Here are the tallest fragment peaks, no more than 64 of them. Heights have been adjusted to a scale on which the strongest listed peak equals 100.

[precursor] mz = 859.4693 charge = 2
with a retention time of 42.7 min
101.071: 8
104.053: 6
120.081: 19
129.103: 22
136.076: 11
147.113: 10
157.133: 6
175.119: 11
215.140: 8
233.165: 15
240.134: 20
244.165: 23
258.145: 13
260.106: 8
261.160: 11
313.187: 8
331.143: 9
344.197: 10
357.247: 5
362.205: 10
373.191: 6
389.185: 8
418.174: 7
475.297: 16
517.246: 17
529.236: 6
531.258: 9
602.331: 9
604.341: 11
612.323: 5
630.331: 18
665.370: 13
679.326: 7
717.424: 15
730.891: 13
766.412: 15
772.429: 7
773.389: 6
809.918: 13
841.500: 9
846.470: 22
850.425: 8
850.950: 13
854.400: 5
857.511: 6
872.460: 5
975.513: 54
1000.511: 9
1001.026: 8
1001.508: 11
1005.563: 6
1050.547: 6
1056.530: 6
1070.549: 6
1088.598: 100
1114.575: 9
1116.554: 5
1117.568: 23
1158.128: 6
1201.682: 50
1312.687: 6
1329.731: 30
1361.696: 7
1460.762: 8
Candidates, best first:
1. VSAMQIIEELEATKR, probability 0.90
Calculated monoisotopic mass: 1716.9080 Da
Precursor error: +9.3 ppm
Cleavages seen: 12 of 14
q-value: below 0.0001
Organism: Cellulophaga lytica
Observed mass: 1716.924 Da
Residues whose order the peaks leave open: A12-K14
Fragment ions:
175.119  y1
475.297  y4
604.341  y5
717.424  y6
846.470  y7
975.513  y8
1088.598  y9
1201.682  y10
1329.731  y11
665.370  y11 2+
1460.762  y12
730.891  y12 2+
766.412  y13 2+
809.918  y14 2+
258.145  b3
389.185  b4
517.246  b5
630.331  b6
872.460  b8
1001.508  b9
1114.575  b10
240.134  b3-H2O
612.323  b6-H2O
602.331  a6
850.950  p-NH3 2+
260.106  int. MQ
331.143  int. AMQ
373.191  int. MQI
418.174  int. SAMQ
101.071  immonium Q
104.053  immonium M

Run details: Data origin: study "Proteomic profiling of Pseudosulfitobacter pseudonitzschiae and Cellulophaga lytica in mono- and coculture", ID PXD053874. Species in the dataset: Cellulophaga lytica and Pseudosulfitobacter pseudonitzschiae. The sample: material: cells from agar colonies; medium: RMAR agar (1.2% agar). The protease here was trypsin. How were the spectra acquired? On Orbitrap Exploris 480, using HCD.